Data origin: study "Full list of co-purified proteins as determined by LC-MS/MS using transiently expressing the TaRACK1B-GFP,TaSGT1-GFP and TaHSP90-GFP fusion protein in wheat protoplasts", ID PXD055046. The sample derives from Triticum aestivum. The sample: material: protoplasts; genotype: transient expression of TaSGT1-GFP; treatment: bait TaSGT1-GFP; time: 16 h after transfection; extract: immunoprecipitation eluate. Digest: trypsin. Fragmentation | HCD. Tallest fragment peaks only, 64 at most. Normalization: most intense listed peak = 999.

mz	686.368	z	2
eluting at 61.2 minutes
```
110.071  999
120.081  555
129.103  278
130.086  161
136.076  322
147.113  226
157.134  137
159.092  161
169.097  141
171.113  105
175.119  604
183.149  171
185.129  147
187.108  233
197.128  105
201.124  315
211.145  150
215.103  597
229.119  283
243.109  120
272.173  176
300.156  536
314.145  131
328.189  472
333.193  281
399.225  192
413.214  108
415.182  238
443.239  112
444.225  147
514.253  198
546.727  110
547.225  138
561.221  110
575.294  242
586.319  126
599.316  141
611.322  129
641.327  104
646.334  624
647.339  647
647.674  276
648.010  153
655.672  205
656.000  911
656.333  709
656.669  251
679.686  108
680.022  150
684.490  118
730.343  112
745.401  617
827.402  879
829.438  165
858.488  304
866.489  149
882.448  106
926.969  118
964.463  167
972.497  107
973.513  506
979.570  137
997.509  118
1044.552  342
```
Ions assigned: 147.113 is y1 +K, 333.193 is y2 +W, 575.294 is y4 +NQ, 646.334 is y5 +A, 745.401 is y6 +V, 858.488 is y7 +I, 973.513 is y8 +D, 1044.552 is y9 +A, 215.103 is b2 +VD, 328.189 is b3 +L, 399.225 is b4 +A, 514.253 is b5 +D, 129.103 is y1-18, 130.086 is y1-17, 443.239 is y3-18, 444.225 is y3-17, 187.108 is a2, 300.156 is internal-DLA, 314.145 is internal-ANQ, 413.214 is internal-VANQ, 415.182 is internal-DLAD, 159.092 is immonium W
Peptide call: VDLADIVANQWK
Confidence in the match: very strong
Modifications: none; Formula: C62H98N16O19; Theoretical neutral mass: 1370.7194 Da; Matched intensity: 38%; Backbone bonds with an ion: 9 of 11; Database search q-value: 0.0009; Order not fixed by the main ion series: V1-D2, N9-Q10